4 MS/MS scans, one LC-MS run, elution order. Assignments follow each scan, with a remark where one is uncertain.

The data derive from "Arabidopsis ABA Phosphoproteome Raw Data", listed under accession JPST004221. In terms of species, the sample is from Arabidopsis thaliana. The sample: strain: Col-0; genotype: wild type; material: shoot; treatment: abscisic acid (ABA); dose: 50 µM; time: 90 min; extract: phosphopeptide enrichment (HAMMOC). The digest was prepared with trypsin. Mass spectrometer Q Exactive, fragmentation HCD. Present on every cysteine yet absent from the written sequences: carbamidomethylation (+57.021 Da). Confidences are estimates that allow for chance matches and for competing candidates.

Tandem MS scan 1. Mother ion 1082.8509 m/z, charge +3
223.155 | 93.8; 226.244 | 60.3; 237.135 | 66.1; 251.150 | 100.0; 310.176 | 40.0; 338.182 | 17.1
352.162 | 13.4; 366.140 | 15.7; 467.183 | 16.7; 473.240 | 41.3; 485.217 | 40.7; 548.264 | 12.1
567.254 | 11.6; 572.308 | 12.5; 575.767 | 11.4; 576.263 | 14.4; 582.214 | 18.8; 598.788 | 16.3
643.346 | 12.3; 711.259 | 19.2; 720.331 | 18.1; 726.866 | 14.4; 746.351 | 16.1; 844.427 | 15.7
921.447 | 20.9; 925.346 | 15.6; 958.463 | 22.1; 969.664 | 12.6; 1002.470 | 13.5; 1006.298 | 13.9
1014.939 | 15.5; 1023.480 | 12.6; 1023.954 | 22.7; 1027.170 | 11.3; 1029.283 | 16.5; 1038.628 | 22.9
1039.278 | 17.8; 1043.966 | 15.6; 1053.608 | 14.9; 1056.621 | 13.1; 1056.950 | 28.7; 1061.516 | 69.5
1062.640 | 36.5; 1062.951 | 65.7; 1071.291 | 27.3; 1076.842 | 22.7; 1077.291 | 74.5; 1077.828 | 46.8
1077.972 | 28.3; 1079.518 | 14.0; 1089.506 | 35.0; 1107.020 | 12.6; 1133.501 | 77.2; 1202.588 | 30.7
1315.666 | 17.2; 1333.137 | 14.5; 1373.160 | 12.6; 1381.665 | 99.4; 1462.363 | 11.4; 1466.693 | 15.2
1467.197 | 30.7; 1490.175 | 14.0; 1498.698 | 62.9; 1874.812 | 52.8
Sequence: HISM(+15.99)PPVQQSSSQQQDHLLSQQSQQNNR
Probability correct: 90%
Monoisotopic mass: 3245.5232 Da | Neutral mass: 3245.531 Da
What each peak is:
223.155 | 93.8 a(2); 226.244 | 60.3 ?; 237.135 | 66.1 ?; 251.150 | 100.0 b(2); 310.176 | 40.0 ?; 338.182 | 17.1 b(3)
352.162 | 13.4 ?; 366.140 | 15.7 ?; 467.183 | 16.7 ?; 473.240 | 41.3 ?; 485.217 | 40.7 b(4); 548.264 | 12.1 ?
567.254 | 11.6 ?; 572.308 | 12.5 ?; 575.767 | 11.4 ?; 576.263 | 14.4 ?; 582.214 | 18.8 ?; 598.788 | 16.3 ?
643.346 | 12.3 ?; 711.259 | 19.2 ?; 720.331 | 18.1 ?; 726.866 | 14.4 y(12)^2; 746.351 | 16.1 y(6); 844.427 | 15.7 ?
921.447 | 20.9 ?; 925.346 | 15.6 ?; 958.463 | 22.1 ?; 969.664 | 12.6 ?; 1002.470 | 13.5 y(8); 1006.298 | 13.9 ?
1014.939 | 15.5 ?; 1023.480 | 12.6 ?; 1023.954 | 22.7 ?; 1027.170 | 11.3 ?; 1029.283 | 16.5 ?; 1038.628 | 22.9 ?
1039.278 | 17.8 ?; 1043.966 | 15.6 ?; 1053.608 | 14.9 ?; 1056.621 | 13.1 ?; 1056.950 | 28.7 ?; 1061.516 | 69.5 parent-CH4SO^3
1062.640 | 36.5 ?; 1062.951 | 65.7 ?; 1071.291 | 27.3 ?; 1076.842 | 22.7 parent-H2O^3; 1077.291 | 74.5 ?; 1077.828 | 46.8 ?
1077.972 | 28.3 ?; 1079.518 | 14.0 b(19)^2; 1089.506 | 35.0 y(9); 1107.020 | 12.6 y(19)^2; 1133.501 | 77.2 ?; 1202.588 | 30.7 y(10)
1315.666 | 17.2 y(11); 1333.137 | 14.5 y(23)^2; 1373.160 | 12.6 y(24)-NH3^2; 1381.665 | 99.4 y(24)^2; 1462.363 | 11.4 ?; 1466.693 | 15.2 y(26)-CH4SO^2
1467.197 | 30.7 y(26)-CH4SO^2 13C; 1490.175 | 14.0 y(26)-NH3^2; 1498.698 | 62.9 y(26)^2; 1874.812 | 52.8 ?

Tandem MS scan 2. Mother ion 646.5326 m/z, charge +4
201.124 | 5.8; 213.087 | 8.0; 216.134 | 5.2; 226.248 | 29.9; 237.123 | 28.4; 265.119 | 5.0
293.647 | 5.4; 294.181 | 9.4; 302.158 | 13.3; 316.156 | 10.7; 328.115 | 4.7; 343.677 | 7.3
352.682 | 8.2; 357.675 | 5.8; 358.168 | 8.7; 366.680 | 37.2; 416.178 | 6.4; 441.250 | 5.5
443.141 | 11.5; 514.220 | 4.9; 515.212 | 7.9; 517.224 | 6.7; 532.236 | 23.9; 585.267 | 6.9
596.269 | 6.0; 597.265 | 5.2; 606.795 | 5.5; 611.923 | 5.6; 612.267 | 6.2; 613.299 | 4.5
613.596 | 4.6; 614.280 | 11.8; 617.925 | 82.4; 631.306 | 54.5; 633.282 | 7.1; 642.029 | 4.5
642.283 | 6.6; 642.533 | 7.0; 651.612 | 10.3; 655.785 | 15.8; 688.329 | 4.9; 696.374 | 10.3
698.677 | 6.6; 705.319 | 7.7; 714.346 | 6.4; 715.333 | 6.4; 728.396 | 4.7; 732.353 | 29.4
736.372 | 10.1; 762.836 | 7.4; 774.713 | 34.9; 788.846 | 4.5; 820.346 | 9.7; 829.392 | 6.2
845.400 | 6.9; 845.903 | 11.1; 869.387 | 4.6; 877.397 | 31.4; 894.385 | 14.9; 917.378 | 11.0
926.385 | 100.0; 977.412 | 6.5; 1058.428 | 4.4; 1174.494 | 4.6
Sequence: SKDSNVTPDDDVSGM(+15.99)RS(+79.97)PSAFFK
Probability correct: 90%
Monoisotopic mass: 2582.0996 Da | Neutral mass: 2582.101 Da
What each peak is:
201.124 | 5.8 internal VT; 213.087 | 8.0 internal PD; 216.134 | 5.2 b(2); 226.248 | 29.9 ?; 237.123 | 28.4 ?; 265.119 | 5.0 ?
293.647 | 5.4 ?; 294.181 | 9.4 y(2); 302.158 | 13.3 ?; 316.156 | 10.7 b(6)^2; 328.115 | 4.7 internal PDD; 343.677 | 7.3 ?
352.682 | 8.2 ?; 357.675 | 5.8 b(7)-H2O^2; 358.168 | 8.7 b(7)-NH3^2; 366.680 | 37.2 b(7)^2; 416.178 | 6.4 internal DSNV; 441.250 | 5.5 y(3)
443.141 | 11.5 internal PDDD; 514.220 | 4.9 ?; 515.212 | 7.9 b(5)-NH3; 517.224 | 6.7 ?; 532.236 | 23.9 b(5); 585.267 | 6.9 ?
596.269 | 6.0 ?; 597.265 | 5.2 ?; 606.795 | 5.5 y(11)-H3PO4^2; 611.923 | 5.6 ?; 612.267 | 6.2 y(10)^2; 613.299 | 4.5 b(6)-H2O
613.596 | 4.6 ?; 614.280 | 11.8 b(6)-NH3; 617.925 | 82.4 y(16)^3; 631.306 | 54.5 b(6); 633.282 | 7.1 ?; 642.029 | 4.5 parent-H2O^4
642.283 | 6.6 parent-H2O^4 13C; 642.533 | 7.0 parent-H2O^4 13C2; 651.612 | 10.3 y(17)^3; 655.785 | 15.8 y(11)^2; 688.329 | 4.9 ?; 696.374 | 10.3 y(6)
698.677 | 6.6 ?; 705.319 | 7.7 y(12)^2; 714.346 | 6.4 b(7)-H2O; 715.333 | 6.4 b(7)-NH3; 728.396 | 4.7 ?; 732.353 | 29.4 b(7)
736.372 | 10.1 ?; 762.836 | 7.4 y(13)^2; 774.713 | 34.9 ?; 788.846 | 4.5 ?; 820.346 | 9.7 y(14)^2; 829.392 | 6.2 ?
845.400 | 6.9 ?; 845.903 | 11.1 ?; 869.387 | 4.6 ?; 877.397 | 31.4 y(16)-H3PO4^2; 894.385 | 14.9 y(16)-CH4SO^2; 917.378 | 11.0 y(16)-H2O^2
926.385 | 100.0 y(16)^2; 977.412 | 6.5 ?; 1058.428 | 4.4 ?; 1174.494 | 4.6 b(11)

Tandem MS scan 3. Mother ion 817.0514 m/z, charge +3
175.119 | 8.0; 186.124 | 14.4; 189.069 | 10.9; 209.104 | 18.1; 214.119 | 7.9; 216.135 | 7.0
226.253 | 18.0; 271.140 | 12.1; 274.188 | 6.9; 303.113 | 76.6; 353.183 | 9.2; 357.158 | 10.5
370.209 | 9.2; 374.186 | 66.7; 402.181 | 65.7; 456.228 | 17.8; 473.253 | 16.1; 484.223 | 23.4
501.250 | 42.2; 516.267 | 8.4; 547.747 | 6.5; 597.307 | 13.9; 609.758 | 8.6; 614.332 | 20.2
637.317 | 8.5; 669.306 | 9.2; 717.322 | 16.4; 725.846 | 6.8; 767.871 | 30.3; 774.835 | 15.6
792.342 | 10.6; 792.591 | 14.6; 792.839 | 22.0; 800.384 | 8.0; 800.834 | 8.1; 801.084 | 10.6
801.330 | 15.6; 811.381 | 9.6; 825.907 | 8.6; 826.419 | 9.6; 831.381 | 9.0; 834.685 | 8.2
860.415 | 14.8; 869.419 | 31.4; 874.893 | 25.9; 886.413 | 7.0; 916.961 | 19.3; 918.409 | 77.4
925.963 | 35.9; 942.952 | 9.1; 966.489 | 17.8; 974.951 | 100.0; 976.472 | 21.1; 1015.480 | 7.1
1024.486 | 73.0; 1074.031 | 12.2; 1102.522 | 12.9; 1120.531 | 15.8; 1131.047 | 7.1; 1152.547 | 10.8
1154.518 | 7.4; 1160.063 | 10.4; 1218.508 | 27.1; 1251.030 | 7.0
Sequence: MGNVVISSLDSKPGM(+15.99)SQS(+79.97)SSTLK
Probability correct: 25%
Other candidates: MGNVVISSLDSKPGM(+15.99)SQSS(+79.97)STLK - 20%; MGNVVISSLDSKPGM(+15.99)S(+79.97)QSSSTLK - 20%; MGNVVISSLDSKPGM(+15.99)SQSSS(+79.97)TLK - 15%
The doubt is over which residue is modified.
Neutral mass: 2448.132 Da
What each peak is, assuming the first:
175.119 | 8.0 ?; 186.124 | 14.4 internal NV-CO; 189.069 | 10.9 b(2); 209.104 | 18.1 ?; 214.119 | 7.9 internal NV; 216.135 | 7.0 internal SK
226.253 | 18.0 ?; 271.140 | 12.1 internal GNV; 274.188 | 6.9 ?; 303.113 | 76.6 b(3); 353.183 | 9.2 ?; 357.158 | 10.5 ?
370.209 | 9.2 internal GNVV; 374.186 | 66.7 a(4); 402.181 | 65.7 b(4); 456.228 | 17.8 ?; 473.253 | 16.1 a(5); 484.223 | 23.4 b(5)-NH3
501.250 | 42.2 b(5); 516.267 | 8.4 ?; 547.747 | 6.5 ?; 597.307 | 13.9 b(6)-NH3; 609.758 | 8.6 y(11)^2; 614.332 | 20.2 b(6)
637.317 | 8.5 ?; 669.306 | 9.2 ?; 717.322 | 16.4 y(13)^2; 725.846 | 6.8 y(14)-H3PO4^2; 767.871 | 30.3 ?; 774.835 | 15.6 y(14)^2
792.342 | 10.6 ?; 792.591 | 14.6 ?; 792.839 | 22.0 ?; 800.384 | 8.0 ?; 800.834 | 8.1 ?; 801.084 | 10.6 ?
801.330 | 15.6 ?; 811.381 | 9.6 parent-NH3^3; 825.907 | 8.6 y(16)-H3PO4^2; 826.419 | 9.6 ?; 831.381 | 9.0 y(15)^2; 834.685 | 8.2 ?
860.415 | 14.8 ?; 869.419 | 31.4 y(17)-H3PO4^2; 874.893 | 25.9 y(16)^2; 886.413 | 7.0 y(17)-CH4SO^2; 916.961 | 19.3 ?; 918.409 | 77.4 y(17)^2
925.963 | 35.9 y(18)-H3PO4^2; 942.952 | 9.1 y(18)-CH4SO^2; 966.489 | 17.8 ?; 974.951 | 100.0 y(18)^2; 976.472 | 21.1 ?; 1015.480 | 7.1 y(19)-H2O^2
1024.486 | 73.0 y(19)^2; 1074.031 | 12.2 ?; 1102.522 | 12.9 ?; 1120.531 | 15.8 y(11)-H3PO4; 1131.047 | 7.1 y(21)^2; 1152.547 | 10.8 ?
1154.518 | 7.4 y(11)-CH4SO; 1160.063 | 10.4 ?; 1218.508 | 27.1 y(11); 1251.030 | 7.0 ?

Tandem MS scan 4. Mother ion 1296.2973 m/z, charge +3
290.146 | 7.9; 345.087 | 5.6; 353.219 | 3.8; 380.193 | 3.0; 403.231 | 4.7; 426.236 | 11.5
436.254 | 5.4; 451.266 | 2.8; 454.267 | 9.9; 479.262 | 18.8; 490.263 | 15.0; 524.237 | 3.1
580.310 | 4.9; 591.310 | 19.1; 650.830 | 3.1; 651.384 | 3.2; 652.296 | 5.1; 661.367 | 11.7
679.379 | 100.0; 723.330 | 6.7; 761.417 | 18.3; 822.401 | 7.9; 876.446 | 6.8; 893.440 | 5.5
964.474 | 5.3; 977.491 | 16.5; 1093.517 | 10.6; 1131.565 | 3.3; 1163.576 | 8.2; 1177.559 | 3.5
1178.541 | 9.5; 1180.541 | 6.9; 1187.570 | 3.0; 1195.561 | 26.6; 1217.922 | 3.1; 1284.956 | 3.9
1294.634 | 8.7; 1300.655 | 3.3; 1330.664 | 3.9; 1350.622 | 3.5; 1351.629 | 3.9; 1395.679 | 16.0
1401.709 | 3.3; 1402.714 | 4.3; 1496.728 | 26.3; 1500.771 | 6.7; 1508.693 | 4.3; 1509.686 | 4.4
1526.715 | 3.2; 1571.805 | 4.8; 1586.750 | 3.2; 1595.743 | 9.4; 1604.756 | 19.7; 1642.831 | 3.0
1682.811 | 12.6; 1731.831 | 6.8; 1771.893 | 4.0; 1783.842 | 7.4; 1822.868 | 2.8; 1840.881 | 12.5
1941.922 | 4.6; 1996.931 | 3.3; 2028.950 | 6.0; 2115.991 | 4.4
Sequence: M(+15.99)S(+79.97)VGLKVSAFLHPTLALS(+79.97)SRDVSLSSSSSSLYLDR
Probability correct: 20%
Other candidates: M(+15.99)S(+79.97)VGLKVSAFLHPTLALSS(+79.97)RDVSLSSSSSSLYLDR - 20%; M(+15.99)SVGLKVS(+79.97)AFLHPTLALS(+79.97)SRDVSLSSSSSSLYLDR - 5%; M(+15.99)SVGLKVS(+79.97)AFLHPTLALSS(+79.97)RDVSLSSSSSSLYLDR - 5%
The doubt is over which residue is modified.
Neutral mass: 3885.870 Da
What each peak is, assuming the first:
290.146 | 7.9 y(2); 345.087 | 5.6 ?; 353.219 | 3.8 ?; 380.193 | 3.0 ?; 403.231 | 4.7 y(3); 426.236 | 11.5 ?
436.254 | 5.4 ?; 451.266 | 2.8 ?; 454.267 | 9.9 ?; 479.262 | 18.8 ?; 490.263 | 15.0 ?; 524.237 | 3.1 ?
580.310 | 4.9 ?; 591.310 | 19.1 ?; 650.830 | 3.1 ?; 651.384 | 3.2 ?; 652.296 | 5.1 ?; 661.367 | 11.7 y(5)-H2O
679.379 | 100.0 y(5); 723.330 | 6.7 ?; 761.417 | 18.3 ?; 822.401 | 7.9 ?; 876.446 | 6.8 ?; 893.440 | 5.5 ?
964.474 | 5.3 y(18)-H3PO4^2; 977.491 | 16.5 ?; 1093.517 | 10.6 ?; 1131.565 | 3.3 ?; 1163.576 | 8.2 y(22)-H3PO4^2; 1177.559 | 3.5 ?
1178.541 | 9.5 ?; 1180.541 | 6.9 ?; 1187.570 | 3.0 ?; 1195.561 | 26.6 ?; 1217.922 | 3.1 ?; 1284.956 | 3.9 ?
1294.634 | 8.7 ?; 1300.655 | 3.3 ?; 1330.664 | 3.9 ?; 1350.622 | 3.5 ?; 1351.629 | 3.9 ?; 1395.679 | 16.0 ?
1401.709 | 3.3 y(13); 1402.714 | 4.3 y(13) 13C; 1496.728 | 26.3 ?; 1500.771 | 6.7 y(14); 1508.693 | 4.3 b(28)-H2O^2; 1509.686 | 4.4 ?
1526.715 | 3.2 ?; 1571.805 | 4.8 ?; 1586.750 | 3.2 ?; 1595.743 | 9.4 b(30)-H2O^2; 1604.756 | 19.7 b(30)^2; 1642.831 | 3.0 ?
1682.811 | 12.6 ?; 1731.831 | 6.8 b(16)-NH3; 1771.893 | 4.0 y(16); 1783.842 | 7.4 ?; 1822.868 | 2.8 ?; 1840.881 | 12.5 y(17)-H2O
1941.922 | 4.6 ?; 1996.931 | 3.3 ?; 2028.950 | 6.0 b(18); 2115.991 | 4.4 b(19)